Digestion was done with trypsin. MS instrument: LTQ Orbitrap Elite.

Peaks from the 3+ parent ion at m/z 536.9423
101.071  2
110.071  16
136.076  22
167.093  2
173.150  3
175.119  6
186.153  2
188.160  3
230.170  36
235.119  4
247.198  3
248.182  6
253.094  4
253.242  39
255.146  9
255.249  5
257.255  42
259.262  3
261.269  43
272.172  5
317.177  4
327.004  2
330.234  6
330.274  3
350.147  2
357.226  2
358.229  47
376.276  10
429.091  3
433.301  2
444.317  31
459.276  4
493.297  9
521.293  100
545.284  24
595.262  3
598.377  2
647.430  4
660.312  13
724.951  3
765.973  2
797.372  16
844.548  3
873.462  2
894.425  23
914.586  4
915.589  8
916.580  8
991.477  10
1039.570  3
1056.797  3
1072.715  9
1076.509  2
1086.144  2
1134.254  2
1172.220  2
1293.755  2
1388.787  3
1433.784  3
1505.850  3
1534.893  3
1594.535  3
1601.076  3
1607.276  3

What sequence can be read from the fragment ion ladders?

The neutral mass of the precursor (m/z 536.9423, 3+) is 1607.805 Da.

From a start of water plus a proton (19.018), the y ions read from the C-terminal end:
y1 175.119: +156.101 = R
y2 272.172: +97.053 = P
y4 545.284: +273.112 = possibly C(+57.02) + L/I, or S + W (order not shown)
y5 660.312: +115.028 = D
y6 797.372: +137.060 = H
y7 894.425: +97.053 = P
y8 991.477: +97.052 = P
MH+ exceeds the last y ion by 617.34, corresponding to a gap that this step does not resolve

b series (read from the N-terminus; start 1.007, a proton):
b1 358.229: +357.222 = Q with the terminal +229.16
b2 521.293: +163.064 = Y

Between the cleavages of b 521.293 and y 991.477, by the precursor mass: 97.05 = P

What the steps support is [+229.1629]-QYPPPHD(273.112 Da)PR; they leave the rest open.

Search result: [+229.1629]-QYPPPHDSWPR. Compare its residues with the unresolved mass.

The gap of 273.112 is SW, calculated 273.111.
Total: 1607.805 Da calculated, 1607.805 Da from the precursor.

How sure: 99%
Matched peaks: 101.071 = immonium Q, 110.071 = immonium H, 136.076 = immonium Y, 175.119 = y1, 230.170 = intact tag, 235.119 = internal PH, 253.094 = internal HD, 255.146 = y2-NH3, 272.172 = y2, 330.234 = a1, 350.147 = internal PHD, 358.229 = b1, 493.297 = a2, 521.293 = b2, 545.284 = y4, 660.312 = y5, 797.372 = y6, 894.425 = y7, 991.477 = y8